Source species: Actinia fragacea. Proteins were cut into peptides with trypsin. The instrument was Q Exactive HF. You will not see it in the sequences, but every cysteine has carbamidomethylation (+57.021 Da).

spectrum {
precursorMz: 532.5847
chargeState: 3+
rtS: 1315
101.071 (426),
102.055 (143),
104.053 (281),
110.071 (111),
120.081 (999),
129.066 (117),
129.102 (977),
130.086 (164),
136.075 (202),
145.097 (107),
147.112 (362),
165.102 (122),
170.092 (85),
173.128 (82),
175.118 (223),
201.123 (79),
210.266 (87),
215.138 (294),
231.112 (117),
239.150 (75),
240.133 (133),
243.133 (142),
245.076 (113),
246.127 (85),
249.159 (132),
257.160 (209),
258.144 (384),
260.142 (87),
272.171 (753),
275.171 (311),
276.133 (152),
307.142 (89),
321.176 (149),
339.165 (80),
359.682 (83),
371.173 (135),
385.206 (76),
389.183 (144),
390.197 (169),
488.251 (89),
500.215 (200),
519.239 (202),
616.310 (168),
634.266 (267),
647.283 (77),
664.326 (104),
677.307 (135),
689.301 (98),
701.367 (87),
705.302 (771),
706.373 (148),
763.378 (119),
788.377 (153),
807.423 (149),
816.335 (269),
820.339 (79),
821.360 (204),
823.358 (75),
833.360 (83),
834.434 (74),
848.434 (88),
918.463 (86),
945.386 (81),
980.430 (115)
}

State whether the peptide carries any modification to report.
Negative.

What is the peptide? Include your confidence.
MKEVQFQADEDQK, 0.99

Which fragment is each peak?
101.07 -> immonium Q | 102.06 -> immonium E | 104.05 -> immonium M | 120.08 -> immonium F | 129.10 -> y1-H2O | 130.09 -> y1-NH3 | 147.11 -> y1 | 245.08 -> internal DE | 257.16 -> y2-H2O | 258.14 -> y2-NH3 | 260.14 -> b2 | 275.17 -> y2 | 276.13 -> internal QF | 371.17 -> b3-H2O | 389.18 -> b3 | 390.20 -> y3 | 488.25 -> b4 | 519.24 -> y4 | 616.31 -> b5 | 634.27 -> y5 | 705.30 -> y6 | 763.38 -> b6 | 816.34 -> y7-NH3 | 833.36 -> y7 | 980.43 -> y8

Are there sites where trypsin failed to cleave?
1, located after K2.

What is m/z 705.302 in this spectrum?
The ion at m/z 705.302 is y6, corresponding to the last 6 residues (ADEDQK), charge 1+.

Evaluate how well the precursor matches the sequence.
Calculation gives m/z 532.5839, hence an error of +1.6 ppm.